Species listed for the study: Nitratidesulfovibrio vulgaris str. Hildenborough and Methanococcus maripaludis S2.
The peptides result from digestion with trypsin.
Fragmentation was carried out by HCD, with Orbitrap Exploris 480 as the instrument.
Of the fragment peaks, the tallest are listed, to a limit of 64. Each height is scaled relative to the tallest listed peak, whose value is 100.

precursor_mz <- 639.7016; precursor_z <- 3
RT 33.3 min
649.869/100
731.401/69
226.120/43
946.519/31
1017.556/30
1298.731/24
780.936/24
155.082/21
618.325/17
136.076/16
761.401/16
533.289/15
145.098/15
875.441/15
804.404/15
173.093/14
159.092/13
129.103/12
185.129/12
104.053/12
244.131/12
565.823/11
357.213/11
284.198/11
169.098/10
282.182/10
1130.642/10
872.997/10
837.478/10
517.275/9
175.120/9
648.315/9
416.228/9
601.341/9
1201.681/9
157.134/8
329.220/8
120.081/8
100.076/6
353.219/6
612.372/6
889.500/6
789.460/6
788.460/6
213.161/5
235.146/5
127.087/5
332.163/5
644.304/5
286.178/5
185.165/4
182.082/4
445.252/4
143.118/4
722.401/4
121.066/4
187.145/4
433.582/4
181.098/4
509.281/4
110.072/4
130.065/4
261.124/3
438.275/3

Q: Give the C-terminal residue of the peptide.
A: Arginine, written R.

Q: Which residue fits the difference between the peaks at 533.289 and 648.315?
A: The residue matching the gap of 115.026 is aspartate (D), residue mass 115.027.

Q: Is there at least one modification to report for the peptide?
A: The answer is no.

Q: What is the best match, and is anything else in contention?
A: ATALVYPALAGKLDGMAVR
Confidence: 90%
Alternative assignments: none

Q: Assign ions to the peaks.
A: 175.120 (y1 +R) | 533.289 (y5) | 648.315 (y6 +D) | 761.401 (y7 +L) | 889.500 (y8 +K) | 445.252 (y8 2+) | 946.519 (y9 +G) | 1017.556 (y10 +A) | 509.281 (y10 2+) | 1130.642 (y11 +L) | 565.823 (y11 2+) | 1201.681 (y12 +A) | 601.341 (y12 2+) | 1298.731 (y13 +P) | 649.869 (y13 2+) | 731.401 (y14 2+ +Y) | 780.936 (y15 2+ +V) | 837.478 (y16 2+ +L) | 872.997 (y17 2+ +A) | 173.093 (b2 +AT) | 244.131 (b3 +A) | 357.213 (b4 +L) | 722.401 (y14-H2O 2+) | 155.082 (b2-H2O) | 226.120 (b3-H2O) | 438.275 (b5-H2O) | 145.098 (a2) | 329.220 (a4) | 157.134 (internal AL-CO) | 169.098 (internal PA) | 185.129 (internal AL) | 185.165 (internal LV-CO) | 213.161 (internal LV) | 261.124 (internal YP) | 282.182 (internal PAL) | 284.198 (internal ALV) | 286.178 (internal TAL) | 332.163 (internal YPA) | 353.219 (internal PALA) | 104.053 (imm. M) | 136.076 (imm. Y)
Probable second peptide in the scan: SSQNNLLSTVAWTTPSGR (3+), giving 416.228 (y4) | 517.275 (y5) | 618.325 (y6) | 644.304 (b6) | 804.404 (y7) | 875.441 (y8)